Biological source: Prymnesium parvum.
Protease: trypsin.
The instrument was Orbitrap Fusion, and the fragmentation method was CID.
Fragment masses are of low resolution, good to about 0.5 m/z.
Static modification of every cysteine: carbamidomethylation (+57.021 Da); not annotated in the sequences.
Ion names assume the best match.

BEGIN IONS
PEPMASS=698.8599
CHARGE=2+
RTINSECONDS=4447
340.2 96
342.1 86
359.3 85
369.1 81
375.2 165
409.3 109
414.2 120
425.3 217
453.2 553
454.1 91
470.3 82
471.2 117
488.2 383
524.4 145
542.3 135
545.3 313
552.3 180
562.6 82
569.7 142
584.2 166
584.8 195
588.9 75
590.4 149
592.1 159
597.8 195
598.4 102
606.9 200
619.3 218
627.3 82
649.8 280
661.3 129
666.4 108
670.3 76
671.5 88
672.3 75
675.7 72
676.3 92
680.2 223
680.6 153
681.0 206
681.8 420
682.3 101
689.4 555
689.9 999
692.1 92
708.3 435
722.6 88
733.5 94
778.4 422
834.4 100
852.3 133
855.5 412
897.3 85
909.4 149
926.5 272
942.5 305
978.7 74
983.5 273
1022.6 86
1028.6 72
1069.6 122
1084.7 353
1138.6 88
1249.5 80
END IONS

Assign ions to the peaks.
689.9 parent-18^2+
689.4 b7
453.2 b5-18
708.3 y6
855.5 y7
488.2 y4
1084.7 y10
545.3 y5
983.5 y9
926.5 y8
606.9 y11^2+
375.2 y3
909.4 b9
524.4 b6-18
542.3 b6
852.3 b8
414.2 b4
471.2 b5
834.4 b8-18
454.1 b5-18 13C
671.5 b7-18
1022.6 b10
470.3 y4-18

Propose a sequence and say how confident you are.
LAQTGAFYGIEAR - 99%

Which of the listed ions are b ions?
b4, b5, b6, b7, b8, b9 and b10.

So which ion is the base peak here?
It is parent-18^2+ at m/z 689.9: the whole peptide after loss of water.

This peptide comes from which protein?
Dimethylglycine dehydrogenase (AB1Y20_013648, A0AB34IIU9), residues 146 to 158.

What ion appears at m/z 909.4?
m/z 909.4 is assigned as b9, that is, the first 9 residues (LAQTGAFYG), charge 1+.